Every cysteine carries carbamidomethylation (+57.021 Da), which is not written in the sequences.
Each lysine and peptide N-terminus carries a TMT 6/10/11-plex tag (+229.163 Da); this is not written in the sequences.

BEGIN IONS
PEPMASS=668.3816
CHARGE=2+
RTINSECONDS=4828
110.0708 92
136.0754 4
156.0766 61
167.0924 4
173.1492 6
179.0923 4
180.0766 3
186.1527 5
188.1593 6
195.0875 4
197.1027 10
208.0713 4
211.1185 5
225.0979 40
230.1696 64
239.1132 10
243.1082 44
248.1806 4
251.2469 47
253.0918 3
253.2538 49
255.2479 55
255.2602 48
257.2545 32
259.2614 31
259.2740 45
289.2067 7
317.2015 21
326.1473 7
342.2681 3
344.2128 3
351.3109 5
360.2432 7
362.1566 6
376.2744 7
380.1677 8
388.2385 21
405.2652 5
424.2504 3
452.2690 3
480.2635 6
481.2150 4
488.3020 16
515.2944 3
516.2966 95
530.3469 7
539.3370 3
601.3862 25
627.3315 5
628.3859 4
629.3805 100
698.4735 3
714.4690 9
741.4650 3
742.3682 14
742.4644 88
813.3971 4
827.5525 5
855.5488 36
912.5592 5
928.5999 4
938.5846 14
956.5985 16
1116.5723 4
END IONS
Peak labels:
m/z 156.0766: y1
m/z 243.1082: y2
m/z 380.1677: y3
m/z 481.2150: y4
m/z 317.2015: b1
m/z 388.2385: b2
m/z 516.2966: b3
m/z 629.3805: b4
m/z 742.4644: b5
m/z 855.5488: b6
m/z 956.5985: b7
m/z 225.0979: y2-H2O
m/z 362.1566: y3-H2O
m/z 938.5846: b7-H2O
m/z 289.2067: a1
m/z 360.2432: a2
m/z 488.3020: a3
m/z 601.3862: a4
m/z 714.4690: a5
m/z 827.5525: a6
m/z 928.5999: a7
m/z 211.1185: TH-CO internal
m/z 239.1132: TH internal
m/z 326.1473: THS internal
m/z 110.0708: Imm-H
m/z 230.1696: intact tag
Possible identities:
  SAQILLTHSH [0.99]
Formula: C56[13C]4H99N16[15N]O17; Precursor mass error: -1.7 ppm; Explained intensity: 64%; Bonds covered: 9 of 9; Organism: Mytilus galloprovincialis; Specificity: one end was not made by the enzyme

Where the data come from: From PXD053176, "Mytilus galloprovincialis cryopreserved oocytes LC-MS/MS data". Sample from Mytilus galloprovincialis. Recorded for this sample: material: oocytes; multiplexed conditions: seawater control, DMSO 1.5 M, ethylene glycol 1.5 M, each cryoprotectant with flash freezing or monitored slow freezing; fraction: 5. Protease: trypsin. Instrument: LTQ Orbitrap Elite.